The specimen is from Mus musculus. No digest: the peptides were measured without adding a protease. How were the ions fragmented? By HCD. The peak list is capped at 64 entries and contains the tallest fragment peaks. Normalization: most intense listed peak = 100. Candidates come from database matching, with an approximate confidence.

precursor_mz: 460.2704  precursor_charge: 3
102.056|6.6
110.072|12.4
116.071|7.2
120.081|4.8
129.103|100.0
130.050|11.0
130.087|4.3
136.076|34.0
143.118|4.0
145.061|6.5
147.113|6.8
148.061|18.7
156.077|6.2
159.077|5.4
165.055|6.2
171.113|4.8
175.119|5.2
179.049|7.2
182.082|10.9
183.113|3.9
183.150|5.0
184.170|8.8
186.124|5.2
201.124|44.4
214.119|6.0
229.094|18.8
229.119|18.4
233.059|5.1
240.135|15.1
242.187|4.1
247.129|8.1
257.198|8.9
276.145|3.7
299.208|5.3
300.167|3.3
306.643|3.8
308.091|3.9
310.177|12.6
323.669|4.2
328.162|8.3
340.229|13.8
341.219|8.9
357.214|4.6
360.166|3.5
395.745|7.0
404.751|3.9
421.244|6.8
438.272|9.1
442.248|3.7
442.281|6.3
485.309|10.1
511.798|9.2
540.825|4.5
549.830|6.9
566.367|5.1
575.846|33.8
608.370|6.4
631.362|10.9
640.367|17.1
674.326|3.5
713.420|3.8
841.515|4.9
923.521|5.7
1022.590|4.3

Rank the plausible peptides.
{"VEKVDELKKKY": 0.99}

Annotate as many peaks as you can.
102.06 (imm(E)), 136.08 (imm(Y)), 182.08 (y1), 201.12 (a2), 229.12 (b2), 310.18 (y2), 340.23 (y5 2+), 357.21 (b3), 395.75 (y6-H2O 2+), 404.75 (y6 2+), 421.24 (y3-NH3), 438.27 (y3), 511.80 (y8 2+), 566.37 (y4), 575.85 (y9 2+), 631.36 (y10-H2O 2+), 640.37 (y10 2+), 923.52 (y7), 1022.59 (y8)

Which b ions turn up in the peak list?
b2 and b3.

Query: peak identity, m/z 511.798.
m/z 511.798 is labelled y8 2+, which refers to the last 8 residues (VDELKKKY), charge 2+.

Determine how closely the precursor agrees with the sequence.
The theoretical m/z is 460.2695, which gives an error of +1.9 ppm.

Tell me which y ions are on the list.
y1, y2, y3, y4, y5, y6, y7, y8, y9 and y10.